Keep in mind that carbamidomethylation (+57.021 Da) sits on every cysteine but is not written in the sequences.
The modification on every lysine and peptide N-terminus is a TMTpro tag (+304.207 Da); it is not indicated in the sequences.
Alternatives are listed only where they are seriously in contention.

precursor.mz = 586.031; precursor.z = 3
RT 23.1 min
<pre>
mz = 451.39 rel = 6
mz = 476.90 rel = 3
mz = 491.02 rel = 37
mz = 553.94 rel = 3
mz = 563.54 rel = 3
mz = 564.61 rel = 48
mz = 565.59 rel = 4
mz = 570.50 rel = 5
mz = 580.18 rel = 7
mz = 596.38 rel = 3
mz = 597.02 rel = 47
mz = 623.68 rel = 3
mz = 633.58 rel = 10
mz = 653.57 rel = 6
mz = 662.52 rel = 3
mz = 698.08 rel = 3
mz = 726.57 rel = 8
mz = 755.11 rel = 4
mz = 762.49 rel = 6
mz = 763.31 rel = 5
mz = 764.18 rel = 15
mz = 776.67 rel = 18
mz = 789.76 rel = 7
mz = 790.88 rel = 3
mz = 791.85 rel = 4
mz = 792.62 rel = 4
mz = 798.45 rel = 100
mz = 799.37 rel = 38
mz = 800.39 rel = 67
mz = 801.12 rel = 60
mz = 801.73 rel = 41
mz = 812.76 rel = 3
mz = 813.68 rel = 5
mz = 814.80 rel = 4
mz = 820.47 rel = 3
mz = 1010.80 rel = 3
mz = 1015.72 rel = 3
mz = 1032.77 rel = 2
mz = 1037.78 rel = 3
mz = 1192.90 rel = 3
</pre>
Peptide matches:
1. GEGKPDLK	very strong
Calculated monoisotopic mass: 1755.0712 Da; Intensity explained: 31%; Bonds covered: 5 of 7; Protein match: Formin-binding protein 1 (FNBP1, Q96RU3); Protein positions: 305-312; Precursor neutral mass: 1755.071 Da
Labelled peaks: 451.39 -> y1 | 491.02 -> b4^2 | 564.61 -> y2 | 565.59 -> y2 iso1 | 597.02 -> b6^2 | 633.58 -> y6^2 | 653.57 -> b7^2 | 662.52 -> y3-NH3 | 698.08 -> y7^2 | 776.67 -> y4 | 1192.90 -> b6

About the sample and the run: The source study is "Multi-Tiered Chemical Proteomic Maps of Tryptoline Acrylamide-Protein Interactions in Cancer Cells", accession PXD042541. In terms of species, the sample is from Homo sapiens. Human cancer cells treated with alkynylated stereoprobes; labelled proteins enriched and analysed by multiplexed chemoproteomic LC-MS/MS on Orbitrap Fusion/Eclipse. Conditions of this sample: strain: Ramos; material: cells. Digestion was done with trypsin. Fragmented by CID. Fragment tolerance: 0.5 m/z.